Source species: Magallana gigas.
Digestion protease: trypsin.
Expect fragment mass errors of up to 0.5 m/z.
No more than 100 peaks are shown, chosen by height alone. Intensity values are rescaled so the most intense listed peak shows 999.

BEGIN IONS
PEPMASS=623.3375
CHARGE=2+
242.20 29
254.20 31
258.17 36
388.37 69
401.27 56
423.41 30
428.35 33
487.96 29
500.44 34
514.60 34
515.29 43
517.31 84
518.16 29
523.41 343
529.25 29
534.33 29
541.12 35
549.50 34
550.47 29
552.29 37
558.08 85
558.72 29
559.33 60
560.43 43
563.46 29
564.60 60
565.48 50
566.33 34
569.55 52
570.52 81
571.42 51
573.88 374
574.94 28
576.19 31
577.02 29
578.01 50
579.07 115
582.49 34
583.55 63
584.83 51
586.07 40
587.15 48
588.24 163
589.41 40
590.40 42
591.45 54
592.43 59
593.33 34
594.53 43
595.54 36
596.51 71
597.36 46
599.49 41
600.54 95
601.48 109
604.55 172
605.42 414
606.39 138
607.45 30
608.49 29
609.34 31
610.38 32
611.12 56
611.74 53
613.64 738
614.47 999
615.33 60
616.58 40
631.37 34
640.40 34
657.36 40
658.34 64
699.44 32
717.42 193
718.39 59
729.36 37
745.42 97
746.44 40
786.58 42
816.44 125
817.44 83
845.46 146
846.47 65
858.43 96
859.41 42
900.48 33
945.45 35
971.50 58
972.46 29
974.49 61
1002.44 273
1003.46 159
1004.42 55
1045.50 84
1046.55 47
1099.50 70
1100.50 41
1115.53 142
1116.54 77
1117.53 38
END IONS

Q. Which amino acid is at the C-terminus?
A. It is lysine (K).

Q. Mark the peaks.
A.
- b3-18, 254.20
- y2-17, 258.17
- y3, 388.37
- b4, 401.27
- y4, 517.31
- y4 iso1, 518.16
- y9^2, 523.41
- b5, 529.25
- y10^2, 573.88
- y5, 588.24
- y5 iso1, 589.41
- p-18^2, 614.47
- b6-18, 640.40
- b6, 658.34
- y6-18, 699.44
- y6, 717.42
- y6 iso1, 718.39
- b7, 729.36
- y7, 845.46
- y7 iso1, 846.47
- b8, 858.43
- b8 iso1, 859.41
- b9, 971.50
- b9 iso1, 972.46
- y8, 974.49
- y9, 1045.50
- y9 iso1, 1046.55
- b10, 1099.50
- b10 iso1, 1100.50

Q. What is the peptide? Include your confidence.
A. VTAEKEAELQK
Conf.: very strong